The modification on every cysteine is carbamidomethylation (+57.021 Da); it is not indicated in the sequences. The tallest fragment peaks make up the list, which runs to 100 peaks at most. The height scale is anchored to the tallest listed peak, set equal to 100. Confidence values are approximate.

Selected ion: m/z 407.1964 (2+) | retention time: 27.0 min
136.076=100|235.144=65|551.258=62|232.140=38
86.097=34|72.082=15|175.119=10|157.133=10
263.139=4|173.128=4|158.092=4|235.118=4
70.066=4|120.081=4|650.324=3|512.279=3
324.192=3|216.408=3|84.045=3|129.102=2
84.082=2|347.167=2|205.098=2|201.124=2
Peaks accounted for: 175.119 = y(1) +R | 232.140 = y(2) +G | 347.167 = y(3) +D | 551.258 = y(5) +GF | 650.324 = y(6) +V | 263.139 = b(2) +YV | 158.092 = y(1)-NH3 | 235.144 = a(2) | 205.098 = internal GF | 72.082 = imm(V) | 120.081 = imm(F) | 136.076 = imm(Y)
Peptide: YVGFDGR
P(correct): 99%
Molecular formula: C37H52N10O11; Explained intensity: 81%; Cleavages seen: 5 of 6; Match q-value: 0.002; Order not fixed by the main ion series: G3-F4

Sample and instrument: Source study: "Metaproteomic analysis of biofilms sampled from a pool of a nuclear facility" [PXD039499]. Conditions of this sample: organism: biofilm bacterial community (Sphingomonas, Caulobacter, Acidovorax); material: biofilm scraped from pool wall; setting: storage pool for radioactive materials in a nuclear facility. Enzyme: trypsin. The experiment used Q Exactive HF as its mass spectrometer.